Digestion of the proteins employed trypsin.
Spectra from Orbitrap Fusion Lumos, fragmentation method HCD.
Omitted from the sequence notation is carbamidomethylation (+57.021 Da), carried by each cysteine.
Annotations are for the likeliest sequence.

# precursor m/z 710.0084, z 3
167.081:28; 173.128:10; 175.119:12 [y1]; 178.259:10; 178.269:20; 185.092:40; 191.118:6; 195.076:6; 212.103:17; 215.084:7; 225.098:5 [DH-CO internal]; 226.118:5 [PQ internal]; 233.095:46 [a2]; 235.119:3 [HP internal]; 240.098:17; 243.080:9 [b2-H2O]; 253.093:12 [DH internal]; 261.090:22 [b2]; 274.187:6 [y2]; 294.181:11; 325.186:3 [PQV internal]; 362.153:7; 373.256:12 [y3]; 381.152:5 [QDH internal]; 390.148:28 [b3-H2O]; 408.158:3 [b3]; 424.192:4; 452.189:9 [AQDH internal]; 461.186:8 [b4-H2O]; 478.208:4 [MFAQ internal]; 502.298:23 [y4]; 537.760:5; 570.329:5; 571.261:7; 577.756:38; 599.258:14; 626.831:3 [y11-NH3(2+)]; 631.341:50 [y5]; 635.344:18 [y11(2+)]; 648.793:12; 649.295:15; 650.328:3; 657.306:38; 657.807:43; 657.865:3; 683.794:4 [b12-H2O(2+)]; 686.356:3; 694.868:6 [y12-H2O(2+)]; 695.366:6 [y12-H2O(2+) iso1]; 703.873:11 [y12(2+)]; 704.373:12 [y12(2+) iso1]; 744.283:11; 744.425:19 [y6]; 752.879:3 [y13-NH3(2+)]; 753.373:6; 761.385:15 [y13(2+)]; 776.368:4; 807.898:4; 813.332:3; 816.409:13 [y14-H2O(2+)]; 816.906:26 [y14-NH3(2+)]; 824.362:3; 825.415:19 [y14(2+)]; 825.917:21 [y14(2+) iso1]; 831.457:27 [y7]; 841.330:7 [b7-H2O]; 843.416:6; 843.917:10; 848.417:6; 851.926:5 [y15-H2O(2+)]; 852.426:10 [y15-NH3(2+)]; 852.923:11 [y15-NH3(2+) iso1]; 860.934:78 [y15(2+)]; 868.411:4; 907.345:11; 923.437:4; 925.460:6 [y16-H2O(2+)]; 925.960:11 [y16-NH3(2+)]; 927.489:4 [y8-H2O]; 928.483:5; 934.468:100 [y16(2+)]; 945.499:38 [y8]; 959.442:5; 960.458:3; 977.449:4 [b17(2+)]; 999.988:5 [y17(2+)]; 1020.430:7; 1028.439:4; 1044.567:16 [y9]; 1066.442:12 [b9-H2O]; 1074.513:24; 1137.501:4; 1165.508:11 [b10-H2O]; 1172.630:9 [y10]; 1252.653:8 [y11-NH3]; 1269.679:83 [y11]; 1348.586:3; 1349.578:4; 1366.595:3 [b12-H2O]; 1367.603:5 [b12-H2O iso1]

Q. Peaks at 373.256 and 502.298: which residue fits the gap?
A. The two peaks differ by 129.042; this matches glutamate (E), residue mass 129.043.

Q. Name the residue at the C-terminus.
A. Arginine, R.

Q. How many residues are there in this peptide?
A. 18 residues in total.

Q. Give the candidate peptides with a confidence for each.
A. EMFAQDHPQVNSLEEVVR, 0.99